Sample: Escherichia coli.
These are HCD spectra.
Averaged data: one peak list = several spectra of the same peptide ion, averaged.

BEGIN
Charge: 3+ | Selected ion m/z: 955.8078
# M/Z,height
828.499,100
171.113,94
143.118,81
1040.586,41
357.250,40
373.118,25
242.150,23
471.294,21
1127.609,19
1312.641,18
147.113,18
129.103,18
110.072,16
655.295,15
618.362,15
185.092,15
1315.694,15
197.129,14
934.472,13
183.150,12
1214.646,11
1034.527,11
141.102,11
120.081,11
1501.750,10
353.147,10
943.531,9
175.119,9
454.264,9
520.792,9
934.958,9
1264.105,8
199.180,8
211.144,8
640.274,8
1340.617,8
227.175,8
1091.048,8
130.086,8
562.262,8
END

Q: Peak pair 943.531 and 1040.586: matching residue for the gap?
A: Taking the difference yields 97.055, in agreement with proline (P), residue mass 97.053.

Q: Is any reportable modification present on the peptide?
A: Yes, as follows: carbamidomethylation on C6.

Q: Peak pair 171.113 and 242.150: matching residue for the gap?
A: The residue matching the gap of 71.037 is alanine (A), residue mass 71.037.

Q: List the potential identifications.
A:
1) GLAPDC[+57.0215]AITVHTQADTSSPDPLFNPLK (prob. 0.99)

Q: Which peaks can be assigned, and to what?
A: 147.11 = y1 | 357.25 = y3 | 471.29 = y4 | 618.36 = y5 | 828.50 = y7 | 943.53 = y8 | 1040.59 = y9 | 520.79 = y9^2 | 1127.61 = y10 | 1214.65 = y11 | 1315.69 = y12 | 1501.75 = y14 | 934.47 = y17^2 | 1034.53 = y19^2 | 1264.11 = y23^2 | 1312.64 = y24^2 | 171.11 = b2 | 242.15 = b3 | 129.10 = y1-H2O | 130.09 = y1-NH3 | 454.26 = y4-NH3 | 143.12 = a2 | 183.15 = internal PL-CO | 185.09 = internal SP | 211.14 = internal PL | 373.12 = internal PDC[+57.0215] | 110.07 = Imm-H | 120.08 = Imm-F | 934.96 = y17^2 isotope

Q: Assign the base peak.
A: Identity of m/z 828.499: y7 - the last 7 residues (PLFNPLK), charge 1+.